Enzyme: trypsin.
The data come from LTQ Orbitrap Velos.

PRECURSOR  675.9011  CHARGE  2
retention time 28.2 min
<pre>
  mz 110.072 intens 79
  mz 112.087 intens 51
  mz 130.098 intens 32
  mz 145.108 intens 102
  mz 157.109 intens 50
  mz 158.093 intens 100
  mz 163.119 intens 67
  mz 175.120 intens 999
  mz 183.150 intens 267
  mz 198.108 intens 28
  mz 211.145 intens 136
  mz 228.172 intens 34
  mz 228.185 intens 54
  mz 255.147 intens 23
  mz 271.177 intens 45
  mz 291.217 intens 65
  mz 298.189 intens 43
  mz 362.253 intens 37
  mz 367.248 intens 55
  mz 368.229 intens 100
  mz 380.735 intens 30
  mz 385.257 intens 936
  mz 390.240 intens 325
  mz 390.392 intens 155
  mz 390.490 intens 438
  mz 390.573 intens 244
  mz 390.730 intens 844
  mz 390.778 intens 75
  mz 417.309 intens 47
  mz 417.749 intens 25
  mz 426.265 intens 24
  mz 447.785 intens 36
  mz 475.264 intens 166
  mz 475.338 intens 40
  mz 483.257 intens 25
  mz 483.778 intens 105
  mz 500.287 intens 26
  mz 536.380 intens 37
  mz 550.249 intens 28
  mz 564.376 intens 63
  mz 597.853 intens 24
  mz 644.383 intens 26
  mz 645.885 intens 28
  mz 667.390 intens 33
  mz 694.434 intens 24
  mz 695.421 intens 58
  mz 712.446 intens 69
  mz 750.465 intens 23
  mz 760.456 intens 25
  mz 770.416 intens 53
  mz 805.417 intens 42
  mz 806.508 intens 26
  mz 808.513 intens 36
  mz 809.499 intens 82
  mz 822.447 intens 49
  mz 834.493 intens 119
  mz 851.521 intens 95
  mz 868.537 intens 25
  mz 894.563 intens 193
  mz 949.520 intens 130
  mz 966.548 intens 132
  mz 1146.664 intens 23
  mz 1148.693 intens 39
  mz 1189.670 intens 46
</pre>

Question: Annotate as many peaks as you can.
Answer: y1 +R = 175.12; y3 +PI = 385.26; y4 +D = 500.29; b1 +[+144.1021]-K[+144.1021] = 417.31; b2 +F = 564.38; b3 +M = 695.42; b4 +R = 851.52; b4^2 = 426.27; b5 +D = 966.55; b5^2 = 483.78; y1-18 = 157.11; y1-17 = 158.09; y2-17 = 271.18; y3-18 = 367.25; y3-17 = 368.23; y4-17 = 483.26; b4-17 = 834.49; b4-17^2 = 417.75; b5-17 = 949.52; b5-17^2 = 475.26; a2 = 536.38; precursor-17^2 = 667.39; int(PI-28) = 183.15; int(PI) = 211.15; int(FMRD) = 550.25; R-17 immonium = 112.09; cleaved tag = 145.11

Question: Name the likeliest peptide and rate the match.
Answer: [+144.1021]-K[+144.1021]FMRDPIR
Match probability: 99%

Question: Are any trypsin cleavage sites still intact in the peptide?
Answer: Cleavage did not occur after K1 and R4; the total is 2.